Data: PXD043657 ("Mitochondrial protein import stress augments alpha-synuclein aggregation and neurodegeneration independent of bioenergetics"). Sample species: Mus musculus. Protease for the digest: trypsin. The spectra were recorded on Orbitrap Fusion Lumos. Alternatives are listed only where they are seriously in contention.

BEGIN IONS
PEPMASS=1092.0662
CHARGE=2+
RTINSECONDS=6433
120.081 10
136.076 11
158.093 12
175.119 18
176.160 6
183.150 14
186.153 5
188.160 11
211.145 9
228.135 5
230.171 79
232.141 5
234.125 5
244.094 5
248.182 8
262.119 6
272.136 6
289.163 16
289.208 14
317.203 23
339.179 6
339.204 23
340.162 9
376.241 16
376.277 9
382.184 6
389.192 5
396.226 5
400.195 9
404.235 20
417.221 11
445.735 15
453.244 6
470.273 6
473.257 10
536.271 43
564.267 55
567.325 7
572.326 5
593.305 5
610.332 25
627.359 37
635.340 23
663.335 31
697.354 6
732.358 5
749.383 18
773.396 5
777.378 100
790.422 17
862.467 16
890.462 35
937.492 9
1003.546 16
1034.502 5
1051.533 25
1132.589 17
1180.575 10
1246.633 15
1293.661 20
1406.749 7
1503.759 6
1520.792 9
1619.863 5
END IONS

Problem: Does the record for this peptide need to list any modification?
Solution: Yes, namely a TMT 6/10/11-plex tag on the N-terminus and carbamidomethylation on C3.

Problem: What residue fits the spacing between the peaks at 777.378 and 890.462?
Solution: The gap is 113.084, which matches leucine or isoleucine (L/I), residue mass 113.084.

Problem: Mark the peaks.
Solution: 175.119 = y1 +R, 232.141 = y2 +G, 289.163 = y3 +G, 417.221 = y4 +Q, 627.359 = y6 +PL, 790.422 = y7 +Y, 937.492 = y8 +F, 1051.533 = y9 +N, 1180.575 = y10 +E, 1293.661 = y11 +L, 1406.749 = y12 +I, 1520.792 = y13 +N, 1619.863 = y14 +V, 317.203 = b1 +[+229.1629]-S, 404.235 = b2 +S, 564.267 = b3 +C[+57.0215], 663.335 = b4 +V, 777.378 = b5 +N, 890.462 = b6 +I, 1003.546 = b7 +L, 1132.589 = b8 +E, 1246.633 = b9 +N, 158.093 = y1-NH3, 272.136 = y3-NH3, 400.195 = y4-NH3, 610.332 = y6-NH3, 773.396 = y7-NH3, 1034.502 = y9-NH3, 1503.759 = y13-NH3, 289.208 = a1, 376.241 = a2, 536.271 = a3, 635.340 = a4, 749.383 = a5, 862.467 = a6, 183.150 = int PL-CO, 211.145 = int PL, 228.135 = int NI, 234.125 = int NF-CO, 244.094 = int EN, 262.119 = int NF, 339.204 = int PLQ, 396.226 = int PLQG, 453.244 = int PLQGG, 120.081 = Imm-F, 136.076 = Imm-Y, 230.171 = whole tag

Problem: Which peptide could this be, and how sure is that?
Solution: [+229.1629]-SSC[+57.0215]VNILENFYPLQGGR
Reliability: 99%